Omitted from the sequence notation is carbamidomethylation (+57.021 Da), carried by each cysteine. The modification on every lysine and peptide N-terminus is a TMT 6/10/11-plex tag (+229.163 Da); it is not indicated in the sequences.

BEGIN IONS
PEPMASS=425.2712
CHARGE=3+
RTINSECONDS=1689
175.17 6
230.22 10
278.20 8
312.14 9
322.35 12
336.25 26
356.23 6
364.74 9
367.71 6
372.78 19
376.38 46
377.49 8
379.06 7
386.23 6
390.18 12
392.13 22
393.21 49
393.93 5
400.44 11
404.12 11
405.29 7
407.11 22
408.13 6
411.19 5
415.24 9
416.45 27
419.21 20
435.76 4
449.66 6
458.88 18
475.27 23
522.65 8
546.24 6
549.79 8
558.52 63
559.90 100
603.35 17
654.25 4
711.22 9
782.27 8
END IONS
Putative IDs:
- RVGEGAVK (99%)
Theoretical neutral mass: 1272.7920 Da
Error: -0.2 ppm
From protein: Protein O-mannose kinase (Pomk, Q3TUA9)
Organism: Mus musculus
Neutral mass: 1272.792 Da
Order taken from the database: V2-E4
Ions assigned: 376.38 (y1+); 475.27 (y2+); 546.24 (y3+); 603.35 (y4+); 386.23 (b1+); 336.25 (b4++); 364.74 (b5++); 400.44 (b6++); 449.66 (b7++); 435.76 (y7-H2O++); 419.21 (parent-H2O+++); 377.49 (y1+ isotope)

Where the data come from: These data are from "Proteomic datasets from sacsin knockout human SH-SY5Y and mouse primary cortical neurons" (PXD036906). In terms of species, the sample is from Mus musculus. Enzymatic digestion was performed using trypsin. The peptide ions were fragmented by CID. Fragment tolerance: 0.5 m/z.